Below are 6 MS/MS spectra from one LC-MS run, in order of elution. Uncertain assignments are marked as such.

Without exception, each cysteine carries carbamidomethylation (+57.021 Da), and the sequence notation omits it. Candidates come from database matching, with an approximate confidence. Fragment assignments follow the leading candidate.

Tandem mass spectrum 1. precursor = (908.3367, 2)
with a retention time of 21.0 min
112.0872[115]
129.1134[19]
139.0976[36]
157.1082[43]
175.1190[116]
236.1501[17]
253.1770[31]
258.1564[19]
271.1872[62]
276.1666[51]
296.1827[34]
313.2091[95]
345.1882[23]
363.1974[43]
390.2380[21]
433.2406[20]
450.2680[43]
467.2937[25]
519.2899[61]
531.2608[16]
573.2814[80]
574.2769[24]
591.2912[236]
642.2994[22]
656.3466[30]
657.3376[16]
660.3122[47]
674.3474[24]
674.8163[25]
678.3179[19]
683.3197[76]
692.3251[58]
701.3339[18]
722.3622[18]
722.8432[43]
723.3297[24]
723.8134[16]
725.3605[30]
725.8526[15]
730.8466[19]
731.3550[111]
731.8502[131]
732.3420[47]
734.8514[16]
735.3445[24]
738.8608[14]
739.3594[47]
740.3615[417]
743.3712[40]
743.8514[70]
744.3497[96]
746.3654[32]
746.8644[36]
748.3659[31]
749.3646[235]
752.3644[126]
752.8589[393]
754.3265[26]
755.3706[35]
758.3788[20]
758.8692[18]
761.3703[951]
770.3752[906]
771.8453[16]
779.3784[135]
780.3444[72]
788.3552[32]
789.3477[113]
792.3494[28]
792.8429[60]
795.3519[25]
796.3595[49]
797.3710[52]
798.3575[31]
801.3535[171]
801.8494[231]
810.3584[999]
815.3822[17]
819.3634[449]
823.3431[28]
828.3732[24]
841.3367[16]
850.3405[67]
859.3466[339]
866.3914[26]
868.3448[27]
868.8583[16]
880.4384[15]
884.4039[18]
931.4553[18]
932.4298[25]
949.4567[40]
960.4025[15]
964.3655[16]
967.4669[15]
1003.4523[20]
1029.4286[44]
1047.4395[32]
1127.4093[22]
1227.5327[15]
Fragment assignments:
mz,ion
175.1190,y1
276.1666,y2
363.1974,y3
591.2912,y5
313.2091,b2
450.2680,b3
754.3265,b5
157.1082,y1-H2O
258.1564,y2-H2O
345.1882,y3-H2O
573.2814,y5-H2O
660.3122,y6-H3PO4
797.3710,y7-H3PO4
964.3655,y8-H3PO4
296.1827,b2-NH3
433.2406,b3-NH3
519.2899,b4-H3PO4
656.3466,b5-H3PO4
823.3431,b6-H3PO4
960.4025,b7-H3PO4
1127.4093,b8-H3PO4
129.1134,a1
859.3466,p-H3PO4^2+
112.0872,R-NH3 immonium
Suggested sequence: RRHS[+79.9663]HS[+79.9663]HS[+79.9663]PMSTR
How sure: 98%
Other contenders: none found

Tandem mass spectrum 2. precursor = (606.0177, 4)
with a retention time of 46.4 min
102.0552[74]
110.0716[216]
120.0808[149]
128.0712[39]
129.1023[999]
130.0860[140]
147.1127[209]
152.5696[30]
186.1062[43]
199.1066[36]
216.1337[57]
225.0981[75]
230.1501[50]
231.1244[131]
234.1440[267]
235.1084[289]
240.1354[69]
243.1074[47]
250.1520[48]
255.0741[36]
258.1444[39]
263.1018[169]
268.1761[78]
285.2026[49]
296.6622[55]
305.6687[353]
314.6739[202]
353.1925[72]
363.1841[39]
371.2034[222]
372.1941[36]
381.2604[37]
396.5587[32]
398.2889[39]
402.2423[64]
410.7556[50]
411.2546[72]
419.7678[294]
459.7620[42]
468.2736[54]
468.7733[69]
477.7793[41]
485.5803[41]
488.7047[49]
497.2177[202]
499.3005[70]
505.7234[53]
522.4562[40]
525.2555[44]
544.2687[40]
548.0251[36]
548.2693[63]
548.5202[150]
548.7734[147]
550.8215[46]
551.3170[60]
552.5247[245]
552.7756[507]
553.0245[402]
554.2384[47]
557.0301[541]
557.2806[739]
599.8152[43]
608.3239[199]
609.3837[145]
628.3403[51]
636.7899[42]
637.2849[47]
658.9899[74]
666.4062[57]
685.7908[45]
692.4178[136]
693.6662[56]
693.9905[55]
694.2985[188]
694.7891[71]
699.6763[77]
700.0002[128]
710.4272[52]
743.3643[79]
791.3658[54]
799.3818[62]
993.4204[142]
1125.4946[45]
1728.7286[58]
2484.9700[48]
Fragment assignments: none made
Suggested sequence: none found

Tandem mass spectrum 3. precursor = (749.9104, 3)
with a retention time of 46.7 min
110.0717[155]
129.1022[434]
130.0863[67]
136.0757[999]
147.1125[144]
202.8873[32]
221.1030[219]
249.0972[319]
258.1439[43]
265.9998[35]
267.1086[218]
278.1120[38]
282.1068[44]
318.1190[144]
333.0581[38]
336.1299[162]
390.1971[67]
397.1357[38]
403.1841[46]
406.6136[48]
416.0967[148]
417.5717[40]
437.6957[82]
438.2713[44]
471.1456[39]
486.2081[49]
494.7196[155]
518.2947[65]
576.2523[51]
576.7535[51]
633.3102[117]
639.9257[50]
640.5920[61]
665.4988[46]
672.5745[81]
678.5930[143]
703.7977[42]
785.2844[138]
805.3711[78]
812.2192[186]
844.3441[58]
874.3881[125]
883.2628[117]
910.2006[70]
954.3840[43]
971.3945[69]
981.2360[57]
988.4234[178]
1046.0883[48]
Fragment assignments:
mz,ion
147.1125,y1
390.1971,y3
518.2947,y4
633.3102,y5
805.3711,y7
403.1841,y7^2+
267.1086,b2
129.1022,y1-H2O
130.0863,y1-NH3
258.1439,y2-H2O
874.3881,y8-H3PO4
437.6957,y8-H3PO4^2+
988.4234,y9-H3PO4
494.7196,y9-H3PO4^2+
576.2523,y10-H3PO4^2+
249.0972,b2-H2O
336.1299,b3-H3PO4
416.0967,b3-H2O
910.2006,b7-H2O
981.2360,b8-H2O
278.1120,YN internal
110.0717,H immonium
136.0757,Y immonium
576.7535,y10-H3PO4^2+ isotope
Suggested sequence: EHS[+79.9663]PDS[+79.9663]DAYNS[+79.9663]GDDKNEK
How sure: 98%
Other contenders: none found

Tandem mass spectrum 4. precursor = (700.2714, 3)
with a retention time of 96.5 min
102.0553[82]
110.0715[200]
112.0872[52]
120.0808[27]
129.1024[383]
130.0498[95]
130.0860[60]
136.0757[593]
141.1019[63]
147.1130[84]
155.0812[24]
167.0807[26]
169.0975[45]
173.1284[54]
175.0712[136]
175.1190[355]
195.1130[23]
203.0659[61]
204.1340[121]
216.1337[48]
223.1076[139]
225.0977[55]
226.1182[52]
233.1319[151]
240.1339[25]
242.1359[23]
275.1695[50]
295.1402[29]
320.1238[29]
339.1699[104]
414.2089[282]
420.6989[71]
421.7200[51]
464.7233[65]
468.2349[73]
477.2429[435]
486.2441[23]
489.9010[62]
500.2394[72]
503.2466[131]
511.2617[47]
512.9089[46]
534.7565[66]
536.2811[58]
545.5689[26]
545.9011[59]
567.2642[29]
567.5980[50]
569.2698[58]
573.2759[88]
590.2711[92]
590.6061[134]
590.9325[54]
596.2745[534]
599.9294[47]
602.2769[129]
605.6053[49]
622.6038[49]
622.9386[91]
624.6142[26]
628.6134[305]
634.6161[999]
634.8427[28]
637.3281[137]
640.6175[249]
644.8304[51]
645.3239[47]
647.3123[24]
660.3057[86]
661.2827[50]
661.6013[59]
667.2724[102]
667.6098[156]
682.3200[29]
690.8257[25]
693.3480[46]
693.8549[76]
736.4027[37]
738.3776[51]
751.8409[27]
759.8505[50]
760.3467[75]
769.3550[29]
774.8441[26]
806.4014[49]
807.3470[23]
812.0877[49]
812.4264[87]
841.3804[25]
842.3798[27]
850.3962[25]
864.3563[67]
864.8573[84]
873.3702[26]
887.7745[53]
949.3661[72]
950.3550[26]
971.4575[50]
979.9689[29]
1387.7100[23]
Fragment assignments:
mz,ion
175.1190,y1
339.1699,y6^2+
420.6989,y7^2+
477.2429,y8^2+
534.7565,y9^2+
203.0659,b2
486.2441,y4-NH3
573.2759,y5-NH3
660.3057,y6-NH3
468.2349,y8-H2O^2+
569.2698,y10-H3PO4^2+
647.3123,y11-H3PO4^2+
175.0712,a2
667.2724,p-H3PO4^3+
112.0872,R-NH3 immonium
136.0757,Y immonium
667.6098,p-H3PO4^3+ isotope
Suggested sequence: DSYS[+79.9663]SSRS[+79.9663]DLYSSGRDR isolated at M+1
How sure: 25%
Other contenders: DSYSS[+79.9663]SRS[+79.9663]DLYSSGRDR isolated at M+1 [25%]; DSY[+79.9663]SSSRS[+79.9663]DLYSSGRDR isolated at M+1 [15%]; DSYSSS[+79.9663]RS[+79.9663]DLYSSGRDR isolated at M+1 [10%]; other [25%]
Positional isomers that this scan does not fully resolve.

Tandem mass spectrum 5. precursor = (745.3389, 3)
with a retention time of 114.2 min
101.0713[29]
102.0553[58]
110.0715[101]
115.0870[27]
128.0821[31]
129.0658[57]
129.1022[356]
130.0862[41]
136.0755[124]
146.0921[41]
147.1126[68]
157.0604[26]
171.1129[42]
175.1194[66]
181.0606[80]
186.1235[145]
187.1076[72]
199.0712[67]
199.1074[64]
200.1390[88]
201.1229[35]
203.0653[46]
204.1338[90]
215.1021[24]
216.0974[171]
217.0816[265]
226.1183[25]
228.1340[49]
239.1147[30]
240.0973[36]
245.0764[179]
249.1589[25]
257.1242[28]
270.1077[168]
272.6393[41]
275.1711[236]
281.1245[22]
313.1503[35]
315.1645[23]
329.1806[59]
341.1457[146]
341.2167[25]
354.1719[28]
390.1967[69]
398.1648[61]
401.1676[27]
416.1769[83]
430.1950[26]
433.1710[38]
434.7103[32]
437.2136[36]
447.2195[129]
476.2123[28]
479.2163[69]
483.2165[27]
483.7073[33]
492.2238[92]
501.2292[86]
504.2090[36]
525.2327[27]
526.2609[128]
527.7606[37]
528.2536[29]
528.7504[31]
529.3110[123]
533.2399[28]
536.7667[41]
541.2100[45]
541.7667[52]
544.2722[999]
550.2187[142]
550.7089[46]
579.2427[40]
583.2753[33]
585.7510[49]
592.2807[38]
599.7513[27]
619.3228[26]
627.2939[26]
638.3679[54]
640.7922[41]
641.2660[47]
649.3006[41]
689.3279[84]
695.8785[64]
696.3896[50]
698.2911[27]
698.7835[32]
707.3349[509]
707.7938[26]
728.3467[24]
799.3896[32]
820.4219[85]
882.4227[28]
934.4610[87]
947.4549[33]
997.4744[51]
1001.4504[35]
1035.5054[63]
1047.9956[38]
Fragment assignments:
mz,ion
147.1126,y1
204.1338,y2
275.1711,y3
390.1967,y4
447.2195,y5
544.2722,y6
272.6393,y6^2+
707.3349,y7
354.1719,y7^2+
820.4219,y8
934.4610,y9
1035.5054,y10
245.0764,b2
430.1950,b4
550.2187,b10^2+
599.7513,b11^2+
129.1022,y1-H2O
130.0862,y1-NH3
186.1235,y2-H2O
187.1076,y2-NH3
526.2609,y6-H2O
689.3279,y7-H2O
799.3896,b8-H3PO4
1001.4504,b10-H3PO4
501.2292,b10-H3PO4^2+
541.2100,b10-H2O^2+
641.2660,b12-H2O^2+
698.2911,b13-H2O^2+
698.7835,b13-NH3^2+
217.0816,a2
101.0713,AG-CO internal
129.0658,AG internal
200.1390,NI-CO internal
201.1229,VT internal
203.0653,SD internal
215.1021,DV internal
216.0974,TN internal
228.1340,NI internal
270.1077,PGD internal
315.1645,EGK internal
329.1806,TNI internal
341.1457,PGDA internal
398.1648,PGDAG internal
433.1710,YPGD internal
102.0553,E immonium
136.0755,Y immonium
Suggested sequence: DEGKKTS[+79.9663]ASDVTNIYPGDAGK isolated at M+1
How sure: 45%
Other contenders: DEGKKTSAS[+79.9663]DVTNIYPGDAGK isolated at M+1 [25%]; DEGKKT[+79.9663]SASDVTNIYPGDAGK isolated at M+1 [25%]
Positional isomers that this scan does not fully resolve.

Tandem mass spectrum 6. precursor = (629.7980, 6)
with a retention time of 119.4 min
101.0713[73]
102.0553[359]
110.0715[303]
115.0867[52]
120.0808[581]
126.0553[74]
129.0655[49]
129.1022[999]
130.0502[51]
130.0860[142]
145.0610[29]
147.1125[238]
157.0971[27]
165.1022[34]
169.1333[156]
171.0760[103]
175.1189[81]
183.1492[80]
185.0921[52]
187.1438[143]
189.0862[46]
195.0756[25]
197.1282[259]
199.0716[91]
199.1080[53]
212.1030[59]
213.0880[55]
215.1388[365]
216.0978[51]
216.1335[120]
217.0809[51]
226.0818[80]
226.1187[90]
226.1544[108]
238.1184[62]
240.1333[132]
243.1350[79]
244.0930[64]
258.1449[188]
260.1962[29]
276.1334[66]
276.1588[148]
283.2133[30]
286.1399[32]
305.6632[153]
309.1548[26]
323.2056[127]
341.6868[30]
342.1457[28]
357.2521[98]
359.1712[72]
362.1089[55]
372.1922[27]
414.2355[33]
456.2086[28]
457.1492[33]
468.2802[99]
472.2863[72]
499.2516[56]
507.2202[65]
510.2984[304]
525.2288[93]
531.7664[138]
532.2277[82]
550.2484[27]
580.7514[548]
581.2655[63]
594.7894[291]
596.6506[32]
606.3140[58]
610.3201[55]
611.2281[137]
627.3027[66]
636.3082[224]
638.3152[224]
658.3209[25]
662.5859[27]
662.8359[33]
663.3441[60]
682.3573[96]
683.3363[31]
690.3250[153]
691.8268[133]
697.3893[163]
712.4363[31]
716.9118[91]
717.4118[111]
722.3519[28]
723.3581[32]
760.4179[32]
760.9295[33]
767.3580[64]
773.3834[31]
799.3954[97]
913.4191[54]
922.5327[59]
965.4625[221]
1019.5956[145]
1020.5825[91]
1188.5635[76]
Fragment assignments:
mz,ion
147.1125,y1
260.1962,y2
357.2521,y3
697.3893,y6
922.5327,y8
1019.5956,y9
510.2984,y9^2+
716.9118,y13^2+
760.4179,y14^2+
606.3140,y16^3+
773.3834,y20^3+
217.0809,b2
129.1022,y1-H2O
130.0860,y1-NH3
468.2802,y4-NH3
199.0716,b2-H2O
456.2086,b4-H2O
102.0553,a1
189.0862,a2
286.1399,SPT internal
323.2056,KPP internal
414.2355,PTSK internal
663.3441,PPKPDQ internal
101.0713,Q immonium
110.0715,H immonium
717.4118,y13^2+ isotope
Suggested sequence: ESEKS[+79.9663]LENETLNKEEDCHSPTSKPPKPDQPLK isolated at M+2
How sure: 55%
Other contenders: ESEKSLENETLNKEEDCHS[+79.9663]PTSKPPKPDQPLK isolated at M+2 [10%]; ESEKSLENET[+79.9663]LNKEEDCHSPTSKPPKPDQPLK isolated at M+2 [10%]; other [25%]
Positional isomers that this scan does not fully resolve.

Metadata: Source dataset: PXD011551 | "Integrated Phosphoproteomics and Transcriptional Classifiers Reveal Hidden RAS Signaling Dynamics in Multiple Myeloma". Taxon: Homo sapiens. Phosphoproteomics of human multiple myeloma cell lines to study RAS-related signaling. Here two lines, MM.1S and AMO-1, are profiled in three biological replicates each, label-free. Sample conditions: health: multiple myeloma; strain: AMO-1; extract: phosphopeptide enrichment (Fe3+-IMAC). Digestion protease: trypsin. Setup: Q Exactive Plus, HCD.